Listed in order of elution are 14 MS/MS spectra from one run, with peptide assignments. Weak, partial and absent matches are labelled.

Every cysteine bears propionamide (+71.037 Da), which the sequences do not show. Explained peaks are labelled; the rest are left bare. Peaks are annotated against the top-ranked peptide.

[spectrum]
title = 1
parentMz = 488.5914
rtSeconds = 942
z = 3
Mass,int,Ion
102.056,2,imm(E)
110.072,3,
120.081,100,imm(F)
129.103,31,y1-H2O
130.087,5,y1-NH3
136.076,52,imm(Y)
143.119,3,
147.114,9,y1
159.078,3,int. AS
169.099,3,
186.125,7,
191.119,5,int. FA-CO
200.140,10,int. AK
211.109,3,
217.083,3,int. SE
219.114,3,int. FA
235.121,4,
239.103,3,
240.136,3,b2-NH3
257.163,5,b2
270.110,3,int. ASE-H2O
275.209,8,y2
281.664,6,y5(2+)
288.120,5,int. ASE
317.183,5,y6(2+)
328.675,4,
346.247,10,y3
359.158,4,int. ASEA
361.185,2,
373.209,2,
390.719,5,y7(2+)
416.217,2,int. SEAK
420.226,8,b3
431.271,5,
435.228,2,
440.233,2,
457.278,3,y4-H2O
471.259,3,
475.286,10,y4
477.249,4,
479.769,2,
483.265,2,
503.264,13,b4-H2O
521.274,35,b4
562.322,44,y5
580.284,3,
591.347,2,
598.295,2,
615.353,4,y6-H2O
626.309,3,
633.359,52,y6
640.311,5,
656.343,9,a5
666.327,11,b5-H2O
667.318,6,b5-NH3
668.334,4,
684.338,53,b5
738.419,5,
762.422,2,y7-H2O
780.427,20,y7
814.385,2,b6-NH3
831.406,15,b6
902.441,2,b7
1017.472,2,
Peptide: NK(+14.02)YTYFASEAKK, probability 0.90
Theoretical neutral mass: 1462.7456 Da | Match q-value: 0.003

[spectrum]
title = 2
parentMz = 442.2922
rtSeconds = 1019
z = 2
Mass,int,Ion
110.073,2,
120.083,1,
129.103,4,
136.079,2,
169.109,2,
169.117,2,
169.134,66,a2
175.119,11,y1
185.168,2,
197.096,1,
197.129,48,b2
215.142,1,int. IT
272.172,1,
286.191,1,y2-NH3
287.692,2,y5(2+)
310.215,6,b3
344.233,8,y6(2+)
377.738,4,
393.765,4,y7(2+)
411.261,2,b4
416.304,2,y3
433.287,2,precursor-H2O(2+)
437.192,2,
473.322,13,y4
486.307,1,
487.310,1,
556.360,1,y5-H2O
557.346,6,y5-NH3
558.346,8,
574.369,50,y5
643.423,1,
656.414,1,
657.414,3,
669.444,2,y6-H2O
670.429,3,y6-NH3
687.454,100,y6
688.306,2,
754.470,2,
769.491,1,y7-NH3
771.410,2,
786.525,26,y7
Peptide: PVITGLKR, probability 0.99
Theoretical neutral mass: 882.5651 Da | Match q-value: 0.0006 | Peptide ends: one end was not made by the enzyme

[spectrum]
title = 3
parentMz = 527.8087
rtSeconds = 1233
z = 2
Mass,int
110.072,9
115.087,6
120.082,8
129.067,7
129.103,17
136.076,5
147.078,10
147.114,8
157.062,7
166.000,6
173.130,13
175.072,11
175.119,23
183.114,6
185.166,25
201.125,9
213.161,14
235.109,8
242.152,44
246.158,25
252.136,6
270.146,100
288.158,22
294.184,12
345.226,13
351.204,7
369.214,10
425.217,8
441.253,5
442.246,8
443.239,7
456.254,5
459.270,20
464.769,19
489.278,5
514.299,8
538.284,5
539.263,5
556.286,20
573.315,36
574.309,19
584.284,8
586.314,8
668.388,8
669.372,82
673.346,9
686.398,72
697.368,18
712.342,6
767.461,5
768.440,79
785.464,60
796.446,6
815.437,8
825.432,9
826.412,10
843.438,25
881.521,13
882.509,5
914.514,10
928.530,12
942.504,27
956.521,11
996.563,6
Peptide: none found

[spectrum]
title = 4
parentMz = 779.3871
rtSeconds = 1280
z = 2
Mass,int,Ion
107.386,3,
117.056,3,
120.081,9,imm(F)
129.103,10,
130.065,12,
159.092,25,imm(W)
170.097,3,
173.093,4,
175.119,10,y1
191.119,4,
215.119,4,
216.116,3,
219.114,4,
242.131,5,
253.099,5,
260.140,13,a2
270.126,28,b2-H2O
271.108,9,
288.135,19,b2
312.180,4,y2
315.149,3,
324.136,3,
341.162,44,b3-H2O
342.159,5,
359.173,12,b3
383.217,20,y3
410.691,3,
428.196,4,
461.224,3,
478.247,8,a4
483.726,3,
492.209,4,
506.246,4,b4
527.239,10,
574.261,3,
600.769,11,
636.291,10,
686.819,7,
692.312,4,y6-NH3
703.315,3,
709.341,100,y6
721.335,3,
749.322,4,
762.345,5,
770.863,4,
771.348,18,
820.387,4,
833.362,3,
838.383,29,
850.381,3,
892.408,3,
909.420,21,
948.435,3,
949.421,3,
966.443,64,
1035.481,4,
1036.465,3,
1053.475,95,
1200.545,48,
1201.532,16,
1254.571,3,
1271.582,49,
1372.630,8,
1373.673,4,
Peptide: WTAFTGALPNDAHR as its M+1 isotope, probability 0.99
Theoretical neutral mass: 1555.7532 Da | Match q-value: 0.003

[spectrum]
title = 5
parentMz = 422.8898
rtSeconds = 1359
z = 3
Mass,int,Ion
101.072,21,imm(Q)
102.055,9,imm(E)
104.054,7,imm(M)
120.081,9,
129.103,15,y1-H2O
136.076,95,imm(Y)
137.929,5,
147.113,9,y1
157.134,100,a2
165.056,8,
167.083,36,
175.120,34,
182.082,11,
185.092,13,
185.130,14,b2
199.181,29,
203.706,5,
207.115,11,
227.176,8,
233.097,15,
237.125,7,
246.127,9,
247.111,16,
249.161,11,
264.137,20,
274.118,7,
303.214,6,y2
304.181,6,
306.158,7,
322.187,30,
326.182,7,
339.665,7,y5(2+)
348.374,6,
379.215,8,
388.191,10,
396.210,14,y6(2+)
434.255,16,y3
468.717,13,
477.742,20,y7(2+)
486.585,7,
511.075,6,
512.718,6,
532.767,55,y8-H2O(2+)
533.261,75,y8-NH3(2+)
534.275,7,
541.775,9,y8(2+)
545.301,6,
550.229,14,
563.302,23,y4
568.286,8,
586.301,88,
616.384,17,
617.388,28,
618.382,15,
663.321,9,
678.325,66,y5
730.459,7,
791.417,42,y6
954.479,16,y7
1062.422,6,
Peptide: AIQYLDEMRK, probability 0.99
Theoretical neutral mass: 1265.6438 Da | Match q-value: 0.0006 | Peptide ends: one end was not made by the enzyme

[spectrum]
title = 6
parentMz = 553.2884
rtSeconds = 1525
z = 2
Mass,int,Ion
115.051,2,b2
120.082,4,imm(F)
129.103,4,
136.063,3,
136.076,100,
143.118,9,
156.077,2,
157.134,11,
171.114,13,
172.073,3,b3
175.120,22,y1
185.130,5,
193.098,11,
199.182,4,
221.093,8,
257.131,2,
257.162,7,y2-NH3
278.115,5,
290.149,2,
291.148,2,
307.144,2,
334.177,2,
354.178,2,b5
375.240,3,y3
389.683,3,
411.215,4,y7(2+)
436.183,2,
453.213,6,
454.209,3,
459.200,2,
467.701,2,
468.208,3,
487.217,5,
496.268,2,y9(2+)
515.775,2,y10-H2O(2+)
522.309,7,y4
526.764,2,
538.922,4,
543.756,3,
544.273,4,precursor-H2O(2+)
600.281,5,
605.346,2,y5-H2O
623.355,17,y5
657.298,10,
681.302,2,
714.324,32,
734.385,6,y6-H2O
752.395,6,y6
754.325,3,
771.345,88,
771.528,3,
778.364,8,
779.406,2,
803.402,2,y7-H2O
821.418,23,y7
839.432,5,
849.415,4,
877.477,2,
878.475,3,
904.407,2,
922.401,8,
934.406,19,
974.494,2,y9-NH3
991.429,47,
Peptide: GGGLS(-18.01)ETFTVR, probability 0.85
Theoretical neutral mass: 1104.5564 Da | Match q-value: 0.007

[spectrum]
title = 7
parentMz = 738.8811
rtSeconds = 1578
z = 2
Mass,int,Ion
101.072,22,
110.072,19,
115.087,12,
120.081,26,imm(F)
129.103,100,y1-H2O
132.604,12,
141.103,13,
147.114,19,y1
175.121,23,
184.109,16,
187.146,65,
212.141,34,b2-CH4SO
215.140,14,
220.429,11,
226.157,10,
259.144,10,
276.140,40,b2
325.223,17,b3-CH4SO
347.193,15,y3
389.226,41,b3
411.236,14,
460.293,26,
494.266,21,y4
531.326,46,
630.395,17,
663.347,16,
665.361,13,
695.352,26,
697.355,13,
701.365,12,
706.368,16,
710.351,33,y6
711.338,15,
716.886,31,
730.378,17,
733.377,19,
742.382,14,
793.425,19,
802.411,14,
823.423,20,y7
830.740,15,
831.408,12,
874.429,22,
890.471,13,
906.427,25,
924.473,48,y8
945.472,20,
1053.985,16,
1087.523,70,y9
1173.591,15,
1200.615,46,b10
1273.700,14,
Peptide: M(+15.99)KLYTISEFAEK as its M+1 isotope, probability 0.99
Theoretical neutral mass: 1474.7378 Da | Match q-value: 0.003

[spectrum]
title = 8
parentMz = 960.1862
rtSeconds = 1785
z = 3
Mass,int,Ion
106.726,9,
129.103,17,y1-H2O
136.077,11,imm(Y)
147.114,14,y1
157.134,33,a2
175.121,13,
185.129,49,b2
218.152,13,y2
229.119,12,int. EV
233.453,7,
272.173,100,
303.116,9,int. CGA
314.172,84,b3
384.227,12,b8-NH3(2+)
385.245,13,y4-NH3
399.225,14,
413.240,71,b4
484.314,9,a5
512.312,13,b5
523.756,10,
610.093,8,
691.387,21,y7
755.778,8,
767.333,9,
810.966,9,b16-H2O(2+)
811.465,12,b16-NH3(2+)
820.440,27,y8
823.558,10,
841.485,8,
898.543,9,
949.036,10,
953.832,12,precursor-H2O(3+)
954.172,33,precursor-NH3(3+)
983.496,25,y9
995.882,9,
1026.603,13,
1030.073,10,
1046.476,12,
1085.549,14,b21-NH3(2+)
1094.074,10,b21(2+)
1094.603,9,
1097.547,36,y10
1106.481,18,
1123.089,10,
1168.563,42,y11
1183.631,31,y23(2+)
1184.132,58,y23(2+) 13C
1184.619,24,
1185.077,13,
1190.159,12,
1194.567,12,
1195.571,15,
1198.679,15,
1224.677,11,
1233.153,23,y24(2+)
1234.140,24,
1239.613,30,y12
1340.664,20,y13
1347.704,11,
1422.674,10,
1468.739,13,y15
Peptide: ALEVVGSKKPLLCGATAANYEGMTALAK as its M+1 isotope, probability 0.90
Theoretical neutral mass: 2876.5140 Da | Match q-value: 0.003

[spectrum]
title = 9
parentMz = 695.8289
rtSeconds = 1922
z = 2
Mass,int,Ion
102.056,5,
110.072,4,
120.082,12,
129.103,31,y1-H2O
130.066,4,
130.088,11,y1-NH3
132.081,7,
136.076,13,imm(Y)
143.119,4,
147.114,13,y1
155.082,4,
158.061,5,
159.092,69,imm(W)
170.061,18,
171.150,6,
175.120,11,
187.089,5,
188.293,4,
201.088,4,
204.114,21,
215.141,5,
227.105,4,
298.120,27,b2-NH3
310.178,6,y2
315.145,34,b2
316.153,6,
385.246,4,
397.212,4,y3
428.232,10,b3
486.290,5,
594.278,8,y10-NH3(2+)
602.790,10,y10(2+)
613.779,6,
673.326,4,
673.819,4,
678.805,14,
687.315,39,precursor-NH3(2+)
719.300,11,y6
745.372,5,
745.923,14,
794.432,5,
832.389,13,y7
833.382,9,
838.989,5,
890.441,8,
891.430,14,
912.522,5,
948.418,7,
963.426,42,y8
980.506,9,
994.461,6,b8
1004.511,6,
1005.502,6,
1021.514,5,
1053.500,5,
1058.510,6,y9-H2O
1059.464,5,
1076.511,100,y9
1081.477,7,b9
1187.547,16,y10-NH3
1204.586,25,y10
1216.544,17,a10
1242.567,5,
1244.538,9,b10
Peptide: WQIMINGESYK with a sodium ion in place of a proton (+21.982 Da) (unlocalised), probability 0.90

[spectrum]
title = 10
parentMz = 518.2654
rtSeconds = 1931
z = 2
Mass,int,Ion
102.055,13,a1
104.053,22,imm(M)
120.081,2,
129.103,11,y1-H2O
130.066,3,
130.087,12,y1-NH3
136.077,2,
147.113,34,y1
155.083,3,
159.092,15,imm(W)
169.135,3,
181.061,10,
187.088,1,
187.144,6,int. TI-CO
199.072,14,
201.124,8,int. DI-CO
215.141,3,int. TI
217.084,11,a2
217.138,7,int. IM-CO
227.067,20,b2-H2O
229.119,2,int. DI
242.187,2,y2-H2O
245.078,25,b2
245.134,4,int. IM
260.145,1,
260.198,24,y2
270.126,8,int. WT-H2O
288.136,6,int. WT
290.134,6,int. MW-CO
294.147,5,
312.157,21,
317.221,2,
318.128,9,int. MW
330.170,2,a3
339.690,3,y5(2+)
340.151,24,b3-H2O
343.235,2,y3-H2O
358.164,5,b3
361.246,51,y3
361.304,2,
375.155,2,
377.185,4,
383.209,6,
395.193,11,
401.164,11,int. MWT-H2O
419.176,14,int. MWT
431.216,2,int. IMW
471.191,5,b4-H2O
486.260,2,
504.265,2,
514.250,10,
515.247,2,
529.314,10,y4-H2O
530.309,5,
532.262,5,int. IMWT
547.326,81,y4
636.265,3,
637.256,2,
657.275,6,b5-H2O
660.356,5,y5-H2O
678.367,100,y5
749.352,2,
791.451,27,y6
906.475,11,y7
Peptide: EDIMWTIK, probability 0.99
Theoretical neutral mass: 1034.5107 Da | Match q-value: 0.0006 | Peptide ends: one end was not made by the enzyme

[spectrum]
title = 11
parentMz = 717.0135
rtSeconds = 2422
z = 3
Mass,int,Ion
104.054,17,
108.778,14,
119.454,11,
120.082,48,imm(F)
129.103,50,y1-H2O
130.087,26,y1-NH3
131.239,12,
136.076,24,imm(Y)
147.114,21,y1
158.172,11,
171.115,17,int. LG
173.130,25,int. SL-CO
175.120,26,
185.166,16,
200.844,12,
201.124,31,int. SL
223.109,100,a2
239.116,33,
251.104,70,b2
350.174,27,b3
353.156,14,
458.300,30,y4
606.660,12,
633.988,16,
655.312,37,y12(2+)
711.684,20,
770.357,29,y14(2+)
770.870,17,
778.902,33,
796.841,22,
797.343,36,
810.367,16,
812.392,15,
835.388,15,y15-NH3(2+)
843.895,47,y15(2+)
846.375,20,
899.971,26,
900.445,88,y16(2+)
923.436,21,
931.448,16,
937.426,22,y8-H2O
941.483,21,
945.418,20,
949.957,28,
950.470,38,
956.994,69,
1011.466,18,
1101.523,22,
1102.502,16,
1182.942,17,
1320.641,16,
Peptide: SYVLFTEPGSLGCEVPTLK plus a calcium ion in place of two protons (+37.947 Da), site not determined, probability 0.40

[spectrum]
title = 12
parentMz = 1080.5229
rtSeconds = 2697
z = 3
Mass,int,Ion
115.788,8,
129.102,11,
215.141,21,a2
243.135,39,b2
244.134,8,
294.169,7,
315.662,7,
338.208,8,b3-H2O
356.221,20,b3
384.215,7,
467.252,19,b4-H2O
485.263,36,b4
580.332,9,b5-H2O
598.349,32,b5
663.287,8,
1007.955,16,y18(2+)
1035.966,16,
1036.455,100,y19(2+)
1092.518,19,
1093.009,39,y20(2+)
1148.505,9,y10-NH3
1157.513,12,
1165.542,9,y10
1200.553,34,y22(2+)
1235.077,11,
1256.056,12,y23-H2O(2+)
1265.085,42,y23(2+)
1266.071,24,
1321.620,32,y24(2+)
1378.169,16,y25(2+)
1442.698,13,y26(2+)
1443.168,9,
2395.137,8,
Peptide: EIIELLESQLGGTEGFETQKPMN(+0.98)MGEAMR, probability 0.50 / EIIELLESQ(+0.98)LGGTEGFETQKPMNMGEAMR, probability 0.20 / EIIELLESQLGGTEGFETQ(+0.98)KPMNMGEAMR, probability 0.10

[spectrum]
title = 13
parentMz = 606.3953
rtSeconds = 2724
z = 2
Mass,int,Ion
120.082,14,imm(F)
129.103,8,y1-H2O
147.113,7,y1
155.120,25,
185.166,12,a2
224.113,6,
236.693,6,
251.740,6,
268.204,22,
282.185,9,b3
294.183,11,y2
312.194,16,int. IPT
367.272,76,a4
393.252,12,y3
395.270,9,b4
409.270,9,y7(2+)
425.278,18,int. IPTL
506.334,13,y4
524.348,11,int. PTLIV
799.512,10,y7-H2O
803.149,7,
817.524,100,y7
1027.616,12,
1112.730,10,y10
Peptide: VIS(-18.01)IPTLIVFK, probability 0.85
Theoretical neutral mass: 1210.7689 Da | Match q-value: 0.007

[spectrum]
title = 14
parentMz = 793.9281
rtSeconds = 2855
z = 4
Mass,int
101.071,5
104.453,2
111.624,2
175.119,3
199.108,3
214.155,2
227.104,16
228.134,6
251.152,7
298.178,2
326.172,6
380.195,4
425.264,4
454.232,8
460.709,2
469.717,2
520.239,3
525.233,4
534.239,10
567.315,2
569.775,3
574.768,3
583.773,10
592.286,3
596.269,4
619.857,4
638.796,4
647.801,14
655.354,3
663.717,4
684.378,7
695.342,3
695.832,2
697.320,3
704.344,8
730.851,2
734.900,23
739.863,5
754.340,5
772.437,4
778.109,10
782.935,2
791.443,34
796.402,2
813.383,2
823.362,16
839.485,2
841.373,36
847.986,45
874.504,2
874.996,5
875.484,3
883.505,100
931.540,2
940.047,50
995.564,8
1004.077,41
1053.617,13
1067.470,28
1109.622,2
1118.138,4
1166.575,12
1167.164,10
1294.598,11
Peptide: no confident match

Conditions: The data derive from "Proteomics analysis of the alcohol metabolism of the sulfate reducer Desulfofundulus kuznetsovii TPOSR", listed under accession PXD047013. Species: Desulfofundulus sp. TPOSR. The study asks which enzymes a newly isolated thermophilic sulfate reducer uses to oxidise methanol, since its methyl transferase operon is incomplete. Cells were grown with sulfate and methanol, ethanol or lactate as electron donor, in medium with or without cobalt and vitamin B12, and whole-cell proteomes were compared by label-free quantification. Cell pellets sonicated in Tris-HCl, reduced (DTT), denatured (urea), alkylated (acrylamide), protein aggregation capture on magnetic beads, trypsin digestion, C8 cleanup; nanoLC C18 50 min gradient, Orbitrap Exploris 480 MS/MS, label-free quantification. Conditions of this sample: strain: TPOSR (DSM 110707); genome: GCF_011393055.1; material: cells; treatment: lactate (20 mM) as electron donor; time: mid-exponential phase. Proteins were cut into peptides with trypsin. Fragmentation by HCD; spectra measured on Orbitrap Exploris 480.